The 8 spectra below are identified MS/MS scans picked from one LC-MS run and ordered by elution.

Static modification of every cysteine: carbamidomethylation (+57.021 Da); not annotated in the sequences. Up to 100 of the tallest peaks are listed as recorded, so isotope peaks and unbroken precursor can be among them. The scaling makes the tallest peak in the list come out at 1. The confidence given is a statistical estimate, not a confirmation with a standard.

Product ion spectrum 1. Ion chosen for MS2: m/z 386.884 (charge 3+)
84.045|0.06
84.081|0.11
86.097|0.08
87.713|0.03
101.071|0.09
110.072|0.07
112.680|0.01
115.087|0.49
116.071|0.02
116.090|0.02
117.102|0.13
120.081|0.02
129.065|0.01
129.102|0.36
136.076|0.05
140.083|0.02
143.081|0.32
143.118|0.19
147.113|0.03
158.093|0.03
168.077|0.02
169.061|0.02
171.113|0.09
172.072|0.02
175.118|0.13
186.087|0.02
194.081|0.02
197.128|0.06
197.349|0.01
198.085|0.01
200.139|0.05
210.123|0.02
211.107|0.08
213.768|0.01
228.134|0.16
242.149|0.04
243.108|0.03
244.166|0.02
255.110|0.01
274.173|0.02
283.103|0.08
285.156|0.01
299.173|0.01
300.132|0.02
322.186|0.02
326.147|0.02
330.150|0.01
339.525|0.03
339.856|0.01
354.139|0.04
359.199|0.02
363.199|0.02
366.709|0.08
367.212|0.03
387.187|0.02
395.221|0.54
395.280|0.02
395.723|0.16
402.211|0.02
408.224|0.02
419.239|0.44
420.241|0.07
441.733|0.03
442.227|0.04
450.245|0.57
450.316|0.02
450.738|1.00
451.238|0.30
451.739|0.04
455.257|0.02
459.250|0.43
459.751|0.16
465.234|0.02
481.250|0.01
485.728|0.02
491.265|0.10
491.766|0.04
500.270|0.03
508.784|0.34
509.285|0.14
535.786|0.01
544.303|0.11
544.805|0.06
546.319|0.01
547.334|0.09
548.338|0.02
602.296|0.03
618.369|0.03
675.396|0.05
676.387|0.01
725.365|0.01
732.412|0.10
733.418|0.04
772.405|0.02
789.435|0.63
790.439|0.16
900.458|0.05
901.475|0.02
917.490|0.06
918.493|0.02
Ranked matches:
- AAVQGGGAKPFR, almost certain, 99%
Explained intensity: 76%
Marked peaks: 175.12 [y(1)]; 322.19 [y(2)]; 419.24 [y(3)]; 210.12 [y(3)++]; 547.33 [y(4)]; 274.17 [y(4)++]; 618.37 [y(5)]; 675.40 [y(6)]; 732.41 [y(7)]; 366.71 [y(7)++]; 789.44 [y(8)]; 395.22 [y(8)++]; 917.49 [y(9)]; 459.25 [y(9)++]; 508.78 [y(10)++]; 339.53 [y(10)+++]; 544.30 [y(11)++]; 143.08 [b(2)]; 242.15 [b(3)]; 158.09 [y(1)-NH3]; 402.21 [y(3)-NH3]; 772.41 [y(8)-NH3]; 900.46 [y(9)-NH3]; 450.74 [y(9)-NH3++]; 500.27 [y(10)-NH3++]; 535.79 [y(11)-NH3++]; 115.09 [a(2)]; 129.07 [int(GA)]; 143.12 [int(AV-CO)]; 171.11 [int(AV)]; 172.07 [int(GGG)]; 186.09 [int(QG)]; 200.14 [int(AK)]; 228.13 [int(VQ)]; 243.11 [int(QGG)]; 285.16 [int(VQG)]; 299.17 [int(AVQ)]; 300.13 [int(QGGG)]; 84.05 [immonium Q-NH3]; 84.08 [immonium K-NH3]; 101.07 [immonium Q]; 120.08 [immonium F]; 116.09 [a(2) 13C]; 367.21 [y(7)++ 13C]; 395.72 [y(8)++ 13C]; 420.24 [y(3) 13C]; 451.24 [y(9)-NH3++ 13C]; 451.74 [y(9)-NH3++ 13C2]; 459.75 [y(9)++ 13C]; 509.29 [y(10)++ 13C]; 544.81 [y(11)++ 13C]; 548.34 [y(4) 13C]; 733.42 [y(7) 13C]; 790.44 [y(8) 13C]; 918.49 [y(9) 13C]

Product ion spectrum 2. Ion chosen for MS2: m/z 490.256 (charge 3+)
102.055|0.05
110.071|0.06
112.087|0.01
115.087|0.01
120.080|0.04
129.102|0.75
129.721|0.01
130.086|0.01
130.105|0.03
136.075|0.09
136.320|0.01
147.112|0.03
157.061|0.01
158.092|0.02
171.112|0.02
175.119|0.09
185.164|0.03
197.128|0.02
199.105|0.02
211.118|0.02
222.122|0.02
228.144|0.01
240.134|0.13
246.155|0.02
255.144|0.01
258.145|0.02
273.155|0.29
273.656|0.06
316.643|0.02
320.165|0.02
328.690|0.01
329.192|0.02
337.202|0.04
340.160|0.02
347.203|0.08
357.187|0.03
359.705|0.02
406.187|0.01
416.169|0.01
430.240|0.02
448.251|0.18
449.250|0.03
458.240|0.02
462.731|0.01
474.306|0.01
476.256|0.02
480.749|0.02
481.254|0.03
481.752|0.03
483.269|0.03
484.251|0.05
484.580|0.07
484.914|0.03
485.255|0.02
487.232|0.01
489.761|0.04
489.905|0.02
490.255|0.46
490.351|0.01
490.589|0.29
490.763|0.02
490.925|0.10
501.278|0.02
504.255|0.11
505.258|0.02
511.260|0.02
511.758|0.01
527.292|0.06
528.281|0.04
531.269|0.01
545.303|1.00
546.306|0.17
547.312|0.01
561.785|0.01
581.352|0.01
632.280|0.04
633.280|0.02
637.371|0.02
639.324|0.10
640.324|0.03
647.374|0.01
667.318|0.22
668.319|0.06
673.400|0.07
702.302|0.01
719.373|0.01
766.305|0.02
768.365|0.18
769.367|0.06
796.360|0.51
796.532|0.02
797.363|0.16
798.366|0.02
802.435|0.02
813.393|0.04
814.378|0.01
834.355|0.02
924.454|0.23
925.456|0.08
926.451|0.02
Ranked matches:
- AREFYEKPTTAR, almost certain, 99%
Explained intensity: 77%
Marked peaks: 175.12 [y(1)]; 246.16 [y(2)]; 347.20 [y(3)]; 448.25 [y(4)]; 545.30 [y(5)]; 273.16 [y(5)++]; 673.40 [y(6)]; 337.20 [y(6)++]; 802.44 [y(7)]; 228.14 [b(2)]; 357.19 [b(3)]; 504.26 [b(4)]; 667.32 [b(5)]; 796.36 [b(6)]; 924.45 [b(7)]; 462.73 [b(7)++]; 511.26 [b(8)++]; 561.79 [b(9)++]; 158.09 [y(1)-NH3]; 430.24 [y(4)-H2O]; 527.29 [y(5)-H2O]; 528.28 [y(5)-NH3]; 328.69 [y(6)-NH3++]; 211.12 [b(2)-NH3]; 340.16 [b(3)-NH3]; 487.23 [b(4)-NH3]; 329.19 [a(3)]; 639.32 [a(5)]; 768.37 [a(6)]; 484.25 [precursor-H2O+++]; 484.58 [precursor-NH3+++]; 490.26 [precursor+++]; 171.11 [int(PT-CO)]; 199.11 [int(PT)]; 240.13 [int(EK-H2O)]; 258.15 [int(EK)]; 102.06 [immonium E]; 112.09 [immonium R-NH3]; 120.08 [immonium F]; 136.08 [immonium Y]; 273.66 [y(5)++ 13C]; 449.25 [y(4) 13C]; 484.91 [precursor-NH3+++ 13C]; 490.59 [precursor+++ 13C]; 490.93 [precursor+++ 13C2]; 505.26 [b(4) 13C]; 511.76 [b(8)++ 13C]; 546.31 [y(5) 13C]; 547.31 [y(5) 13C2]; 640.32 [a(5) 13C]; 668.32 [b(5) 13C]; 769.37 [a(6) 13C]; 797.36 [b(6) 13C]; 798.37 [b(6) 13C2]; 925.46 [b(7) 13C]; 926.45 [b(7) 13C2]

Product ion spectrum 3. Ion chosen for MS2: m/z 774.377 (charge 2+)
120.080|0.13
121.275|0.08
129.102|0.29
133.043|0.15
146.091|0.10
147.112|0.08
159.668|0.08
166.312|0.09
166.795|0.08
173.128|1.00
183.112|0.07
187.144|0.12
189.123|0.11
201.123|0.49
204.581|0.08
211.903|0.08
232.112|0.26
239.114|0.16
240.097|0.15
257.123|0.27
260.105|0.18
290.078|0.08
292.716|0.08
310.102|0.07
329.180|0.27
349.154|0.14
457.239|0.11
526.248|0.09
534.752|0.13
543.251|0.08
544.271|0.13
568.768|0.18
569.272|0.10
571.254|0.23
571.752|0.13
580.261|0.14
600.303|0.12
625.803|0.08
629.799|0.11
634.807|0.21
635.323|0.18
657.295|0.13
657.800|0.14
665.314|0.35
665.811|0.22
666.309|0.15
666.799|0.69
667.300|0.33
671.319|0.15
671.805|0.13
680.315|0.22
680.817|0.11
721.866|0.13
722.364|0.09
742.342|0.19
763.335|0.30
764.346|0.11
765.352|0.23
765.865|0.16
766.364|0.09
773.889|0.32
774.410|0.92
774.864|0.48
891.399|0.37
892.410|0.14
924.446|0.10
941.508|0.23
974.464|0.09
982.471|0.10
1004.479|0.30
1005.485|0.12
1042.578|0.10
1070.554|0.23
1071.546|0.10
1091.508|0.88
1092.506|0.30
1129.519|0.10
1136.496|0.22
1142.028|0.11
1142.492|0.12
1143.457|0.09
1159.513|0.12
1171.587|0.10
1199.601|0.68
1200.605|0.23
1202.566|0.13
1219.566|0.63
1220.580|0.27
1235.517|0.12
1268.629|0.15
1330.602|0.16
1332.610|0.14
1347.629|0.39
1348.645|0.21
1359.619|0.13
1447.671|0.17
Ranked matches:
- TVQQSLQREECVA, almost certain, 99%
Explained intensity: 51%
Marked peaks: 189.12 [y(2)]; 349.15 [y(3)]; 763.34 [y(6)]; 891.40 [y(7)]; 1004.48 [y(8)]; 1091.51 [y(9)]; 1219.57 [y(10)]; 1347.63 [y(11)]; 201.12 [b(2)]; 329.18 [b(3)]; 457.24 [b(4)]; 544.27 [b(5)]; 941.51 [b(8)]; 1070.55 [b(9)]; 1199.60 [b(10)]; 600.30 [b(10)++]; 1359.62 [b(11)]; 680.32 [b(11)++]; 1330.60 [y(11)-NH3]; 665.31 [y(11)-H2O++]; 183.11 [b(2)-H2O]; 671.32 [b(11)-H2O++]; 671.81 [b(11)-NH3++]; 173.13 [a(2)]; 765.87 [precursor-NH3++]; 232.11 [int(CV-CO)]; 257.12 [int(QQ)]; 260.11 [int(CV)]; 290.08 [int(EC)]; 543.25 [int(QREE)]; 133.04 [immonium C(cam)]; 665.81 [y(11)-H2O++ 13C]; 666.31 [y(11)-H2O++ 13C2]; 680.82 [b(11)++ 13C]; 766.36 [precursor-NH3++ 13C]; 892.41 [y(7) 13C]; 1005.49 [y(8) 13C]; 1092.51 [y(9) 13C]; 1200.61 [b(10) 13C]

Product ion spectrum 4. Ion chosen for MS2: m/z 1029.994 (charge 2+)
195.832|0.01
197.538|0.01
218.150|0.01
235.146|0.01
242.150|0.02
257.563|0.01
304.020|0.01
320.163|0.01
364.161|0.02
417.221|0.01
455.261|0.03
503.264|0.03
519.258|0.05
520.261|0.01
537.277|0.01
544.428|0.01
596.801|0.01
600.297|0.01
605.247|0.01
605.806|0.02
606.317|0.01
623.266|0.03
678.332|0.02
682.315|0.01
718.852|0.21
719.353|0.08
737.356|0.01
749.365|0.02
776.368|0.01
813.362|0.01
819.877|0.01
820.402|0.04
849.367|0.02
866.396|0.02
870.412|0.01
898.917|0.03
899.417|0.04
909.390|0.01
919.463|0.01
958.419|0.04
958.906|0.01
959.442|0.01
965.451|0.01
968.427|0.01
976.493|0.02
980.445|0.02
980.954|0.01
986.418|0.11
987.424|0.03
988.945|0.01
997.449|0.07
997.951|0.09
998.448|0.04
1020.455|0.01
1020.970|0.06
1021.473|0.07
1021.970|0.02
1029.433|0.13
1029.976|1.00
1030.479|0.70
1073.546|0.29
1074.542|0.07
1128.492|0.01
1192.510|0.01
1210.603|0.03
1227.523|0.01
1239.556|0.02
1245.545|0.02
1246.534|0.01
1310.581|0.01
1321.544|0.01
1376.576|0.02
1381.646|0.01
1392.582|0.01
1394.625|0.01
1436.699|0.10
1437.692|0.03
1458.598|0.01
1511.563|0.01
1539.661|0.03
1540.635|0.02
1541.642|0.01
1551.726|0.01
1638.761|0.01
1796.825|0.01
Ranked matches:
- VYGTSDPEHPGVAAFNGQGR, highly likely, 90%
Explained intensity: 79%
Marked peaks: 417.22 [y(4)]; 678.33 [y(6)]; 749.37 [y(7)]; 820.40 [y(8)]; 919.46 [y(9)]; 976.49 [y(10)]; 1073.55 [y(11)]; 537.28 [y(11)++]; 1210.60 [y(12)]; 605.81 [y(12)++]; 1436.70 [y(14)]; 718.85 [y(14)++]; 1551.73 [y(15)]; 776.37 [y(15)++]; 1638.76 [y(16)]; 819.88 [y(16)++]; 870.41 [y(17)++]; 1796.83 [y(18)]; 898.92 [y(18)++]; 980.45 [y(19)++]; 320.16 [b(3)]; 623.27 [b(6)]; 849.37 [b(8)]; 986.42 [b(9)]; 1239.56 [b(12)]; 1381.65 [b(14)]; 605.25 [b(6)-H2O]; 682.32 [b(14)-H2O++]; 813.36 [b(16)-NH3++]; 235.15 [a(2)]; 958.42 [a(9)]; 1020.97 [precursor-H2O++]; 1029.98 [precursor++]; 364.16 [int(PEH)]; 719.35 [y(14)++ 13C]; 899.42 [y(18)++ 13C]; 980.95 [y(19)++ 13C]; 987.42 [b(9) 13C]; 1021.47 [precursor-H2O++ 13C]; 1021.97 [precursor-H2O++ 13C2]; 1030.48 [precursor++ 13C]; 1074.54 [y(11) 13C]; 1437.69 [y(14) 13C]
Likely interfering peptide: AAVAGETHEYTDMYPGM[Oxidation]AK (2+), giving 218.15 [y(2)]; 242.15 [b(3)]; 519.26 [y(5)]; 600.30 [b(7)]; 737.36 [b(8)]; 866.40 [b(9)]; 1029.43 [y(9)]; 1321.54 [y(11)]; 1376.58 [b(13)]; 1458.60 [y(12)]

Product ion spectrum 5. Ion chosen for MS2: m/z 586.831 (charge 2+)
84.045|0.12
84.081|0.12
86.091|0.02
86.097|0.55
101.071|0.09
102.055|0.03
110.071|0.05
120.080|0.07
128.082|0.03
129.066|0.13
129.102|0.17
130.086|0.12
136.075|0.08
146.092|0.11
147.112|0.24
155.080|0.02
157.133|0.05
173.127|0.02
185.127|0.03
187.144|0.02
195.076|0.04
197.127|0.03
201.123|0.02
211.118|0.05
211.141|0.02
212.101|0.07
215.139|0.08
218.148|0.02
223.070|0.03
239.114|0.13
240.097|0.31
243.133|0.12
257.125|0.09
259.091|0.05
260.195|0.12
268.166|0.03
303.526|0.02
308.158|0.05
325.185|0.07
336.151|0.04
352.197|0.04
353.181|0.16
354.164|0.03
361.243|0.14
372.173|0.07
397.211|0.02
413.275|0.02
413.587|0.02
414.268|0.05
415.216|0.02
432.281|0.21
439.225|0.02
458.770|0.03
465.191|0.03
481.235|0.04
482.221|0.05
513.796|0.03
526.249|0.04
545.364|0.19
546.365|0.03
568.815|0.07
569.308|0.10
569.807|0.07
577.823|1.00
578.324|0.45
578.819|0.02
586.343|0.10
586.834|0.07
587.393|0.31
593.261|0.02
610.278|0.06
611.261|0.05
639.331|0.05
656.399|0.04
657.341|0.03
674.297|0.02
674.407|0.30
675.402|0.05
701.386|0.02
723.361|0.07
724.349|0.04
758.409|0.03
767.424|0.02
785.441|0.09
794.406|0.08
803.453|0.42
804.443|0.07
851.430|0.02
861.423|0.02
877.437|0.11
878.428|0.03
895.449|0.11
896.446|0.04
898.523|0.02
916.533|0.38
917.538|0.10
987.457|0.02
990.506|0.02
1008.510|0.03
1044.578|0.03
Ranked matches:
- QQLEEIATIK, almost certain, 99%
Explained intensity: 73%
Marked peaks: 147.11 [y(1)]; 260.20 [y(2)]; 361.24 [y(3)]; 432.28 [y(4)]; 545.36 [y(5)]; 674.41 [y(6)]; 803.45 [y(7)]; 916.53 [y(8)]; 458.77 [y(8)++]; 257.13 [b(2)]; 129.10 [y(1)-H2O]; 130.09 [y(1)-NH3]; 414.27 [y(4)-H2O]; 656.40 [y(6)-H2O]; 785.44 [y(7)-H2O]; 898.52 [y(8)-H2O]; 513.80 [y(9)-H2O++]; 239.11 [b(2)-H2O]; 240.10 [b(2)-NH3]; 352.20 [b(3)-H2O]; 353.18 [b(3)-NH3]; 481.24 [b(4)-H2O]; 482.22 [b(4)-NH3]; 610.28 [b(5)-H2O]; 611.26 [b(5)-NH3]; 723.36 [b(6)-H2O]; 724.35 [b(6)-NH3]; 794.41 [b(7)-H2O]; 895.45 [b(8)-H2O]; 101.07 [a(1)]; 577.82 [precursor-H2O++]; 157.13 [int(IA-CO)]; 185.13 [int(IA)]; 187.14 [int(TI-CO)]; 197.13 [int(TI-H2O)]; 215.14 [int(TI)]; 243.13 [int(LE)]; 259.09 [int(EE)]; 354.16 [int(LEE-H2O)]; 372.17 [int(LEE)]; 415.22 [int(EIAT)]; 84.05 [immonium E-H2O]; 84.08 [immonium K-NH3]; 86.10 [immonium L/I]; 102.06 [immonium E]; 546.37 [y(5) 13C]; 578.32 [precursor-H2O++ 13C]; 896.45 [b(8)-H2O 13C]; 917.54 [y(8) 13C]

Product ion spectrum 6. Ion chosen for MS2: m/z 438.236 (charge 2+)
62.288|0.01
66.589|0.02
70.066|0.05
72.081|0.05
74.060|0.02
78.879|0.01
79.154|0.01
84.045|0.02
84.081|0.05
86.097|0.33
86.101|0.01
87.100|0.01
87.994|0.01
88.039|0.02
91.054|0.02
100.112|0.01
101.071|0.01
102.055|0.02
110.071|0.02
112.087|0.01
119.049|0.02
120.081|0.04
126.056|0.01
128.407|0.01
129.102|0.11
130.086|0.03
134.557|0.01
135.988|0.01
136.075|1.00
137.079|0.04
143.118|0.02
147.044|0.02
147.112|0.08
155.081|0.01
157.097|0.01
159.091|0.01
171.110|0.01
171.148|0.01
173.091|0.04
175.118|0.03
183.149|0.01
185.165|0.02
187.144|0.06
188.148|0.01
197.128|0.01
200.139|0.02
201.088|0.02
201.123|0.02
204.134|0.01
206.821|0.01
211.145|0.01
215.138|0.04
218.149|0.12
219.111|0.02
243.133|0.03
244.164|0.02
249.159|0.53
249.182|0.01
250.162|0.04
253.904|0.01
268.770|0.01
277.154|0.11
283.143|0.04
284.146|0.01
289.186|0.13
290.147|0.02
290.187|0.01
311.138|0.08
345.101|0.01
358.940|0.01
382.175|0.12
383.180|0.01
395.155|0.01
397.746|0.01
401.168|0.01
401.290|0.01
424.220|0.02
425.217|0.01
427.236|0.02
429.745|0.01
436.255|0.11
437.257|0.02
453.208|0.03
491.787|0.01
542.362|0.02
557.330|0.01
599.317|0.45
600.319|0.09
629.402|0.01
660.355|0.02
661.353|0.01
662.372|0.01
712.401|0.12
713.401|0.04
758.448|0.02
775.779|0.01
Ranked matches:
- YLYFAAK, almost certain, 99%
Explained intensity: 79%
Marked peaks: 147.11 [y(1)]; 218.15 [y(2)]; 289.19 [y(3)]; 436.26 [y(4)]; 599.32 [y(5)]; 712.40 [y(6)]; 277.15 [b(2)]; 129.10 [y(1)-H2O]; 130.09 [y(1)-NH3]; 200.14 [y(2)-H2O]; 201.12 [y(2)-NH3]; 249.16 [a(2)]; 219.11 [int(FA)]; 283.14 [int(YF-CO)]; 290.15 [int(FAA)]; 311.14 [int(YF)]; 382.18 [int(YFA)]; 424.22 [int(LYF)]; 453.21 [int(YFAA)]; 84.08 [immonium K-NH3]; 86.10 [immonium L/I]; 120.08 [immonium F]; 136.08 [immonium Y]; 87.10 [immonium L/I 13C]; 137.08 [immonium Y 13C]; 250.16 [a(2) 13C]; 284.15 [int(YF-CO) 13C]; 290.19 [y(3) 13C]; 383.18 [int(YFA) 13C]; 437.26 [y(4) 13C]; 600.32 [y(5) 13C]; 713.40 [y(6) 13C]

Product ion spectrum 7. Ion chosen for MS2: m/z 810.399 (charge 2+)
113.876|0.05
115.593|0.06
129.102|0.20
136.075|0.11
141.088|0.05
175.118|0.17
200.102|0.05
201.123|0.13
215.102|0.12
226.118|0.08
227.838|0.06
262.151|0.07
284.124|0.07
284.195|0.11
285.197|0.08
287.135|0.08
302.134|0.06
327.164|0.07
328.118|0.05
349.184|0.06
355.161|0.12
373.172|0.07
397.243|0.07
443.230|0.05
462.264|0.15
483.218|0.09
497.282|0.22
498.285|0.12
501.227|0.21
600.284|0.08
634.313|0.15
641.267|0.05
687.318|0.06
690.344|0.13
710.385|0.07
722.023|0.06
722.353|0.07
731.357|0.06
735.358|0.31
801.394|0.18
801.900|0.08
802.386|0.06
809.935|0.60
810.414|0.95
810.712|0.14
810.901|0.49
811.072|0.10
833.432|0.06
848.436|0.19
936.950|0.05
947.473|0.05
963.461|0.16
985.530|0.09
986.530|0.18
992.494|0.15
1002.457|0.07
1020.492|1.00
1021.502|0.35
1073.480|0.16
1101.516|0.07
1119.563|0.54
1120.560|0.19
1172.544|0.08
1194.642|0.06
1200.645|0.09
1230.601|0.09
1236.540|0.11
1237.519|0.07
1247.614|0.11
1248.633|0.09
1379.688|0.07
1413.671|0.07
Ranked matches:
- VDSAQVGDITGDISSR, almost certain, 99%
Explained intensity: 45%
Marked peaks: 175.12 [y(1)]; 262.15 [y(2)]; 349.18 [y(3)]; 462.26 [y(4)]; 634.31 [y(6)]; 735.36 [y(7)]; 848.44 [y(8)]; 963.46 [y(9)]; 1020.49 [y(10)]; 1119.56 [y(11)]; 1247.61 [y(12)]; 215.10 [b(2)]; 302.13 [b(3)]; 373.17 [b(4)]; 501.23 [b(5)]; 1230.60 [y(12)-NH3]; 284.12 [b(3)-H2O]; 355.16 [b(4)-H2O]; 483.22 [b(5)-H2O]; 801.39 [precursor-H2O++]; 200.10 [int(AQ)]; 201.12 [int(IS)]; 287.14 [int(SAQ)]; 801.90 [precursor-H2O++ 13C]; 1021.50 [y(10) 13C]; 1120.56 [y(11) 13C]

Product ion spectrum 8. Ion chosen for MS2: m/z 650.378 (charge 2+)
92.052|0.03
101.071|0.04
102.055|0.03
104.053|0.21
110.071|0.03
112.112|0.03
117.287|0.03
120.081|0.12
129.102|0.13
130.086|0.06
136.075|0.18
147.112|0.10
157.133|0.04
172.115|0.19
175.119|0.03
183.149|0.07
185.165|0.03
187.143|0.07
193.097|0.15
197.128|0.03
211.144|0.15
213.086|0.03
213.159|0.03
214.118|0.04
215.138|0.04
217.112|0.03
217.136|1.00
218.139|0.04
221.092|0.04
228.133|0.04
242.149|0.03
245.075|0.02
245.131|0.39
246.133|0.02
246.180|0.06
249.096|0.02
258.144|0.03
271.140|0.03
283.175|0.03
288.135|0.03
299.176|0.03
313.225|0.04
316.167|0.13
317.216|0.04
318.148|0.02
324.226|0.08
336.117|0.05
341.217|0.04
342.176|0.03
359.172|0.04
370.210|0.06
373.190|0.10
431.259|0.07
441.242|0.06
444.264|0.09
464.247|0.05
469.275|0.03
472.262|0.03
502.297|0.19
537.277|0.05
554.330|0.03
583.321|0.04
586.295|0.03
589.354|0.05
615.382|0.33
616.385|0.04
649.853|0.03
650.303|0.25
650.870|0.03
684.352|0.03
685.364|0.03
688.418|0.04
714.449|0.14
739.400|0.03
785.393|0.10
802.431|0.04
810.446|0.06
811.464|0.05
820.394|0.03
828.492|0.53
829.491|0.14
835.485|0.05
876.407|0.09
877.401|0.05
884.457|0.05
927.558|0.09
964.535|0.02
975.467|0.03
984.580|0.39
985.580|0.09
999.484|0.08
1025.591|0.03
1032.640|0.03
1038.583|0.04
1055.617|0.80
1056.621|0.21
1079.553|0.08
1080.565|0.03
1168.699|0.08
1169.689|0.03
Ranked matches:
- MLAGVNVLANAVK, almost certain, 99%
Explained intensity: 65%
Marked peaks: 147.11 [y(1)]; 246.18 [y(2)]; 317.22 [y(3)]; 431.26 [y(4)]; 502.30 [y(5)]; 615.38 [y(6)]; 714.45 [y(7)]; 828.49 [y(8)]; 927.56 [y(9)]; 984.58 [y(10)]; 1055.62 [y(11)]; 1168.70 [y(12)]; 245.13 [b(2)]; 316.17 [b(3)]; 373.19 [b(4)]; 472.26 [b(5)]; 586.30 [b(6)]; 685.36 [b(7)]; 129.10 [y(1)-H2O]; 130.09 [y(1)-NH3]; 811.46 [y(8)-NH3]; 1038.58 [y(11)-NH3]; 217.14 [a(2)]; 444.26 [a(5)]; 185.17 [int(VL-CO)]; 213.16 [int(VL)]; 214.12 [int(VN)]; 228.13 [int(AGV)]; 242.15 [int(LAG)]; 271.14 [int(GVN)]; 341.22 [int(LAGV)]; 342.18 [int(AGVN)]; 370.21 [int(GVNV)]; 104.05 [immonium M]; 218.14 [a(2) 13C]; 246.13 [b(2) 13C]; 616.39 [y(6) 13C]; 829.49 [y(8) 13C]; 985.58 [y(10) 13C]; 1056.62 [y(11) 13C]

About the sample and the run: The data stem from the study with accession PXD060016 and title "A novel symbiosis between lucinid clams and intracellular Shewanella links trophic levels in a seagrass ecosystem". Experimental condition: organism: Loripes orbiculatus with symbionts (Candidatus Thiodiazotropha taylori, Shewanella sp.); material: gill tissue; setting: intertidal seagrass sediment. The proteins underwent trypsin digestion. Mass spectrometer Q Exactive HF, fragmentation HCD.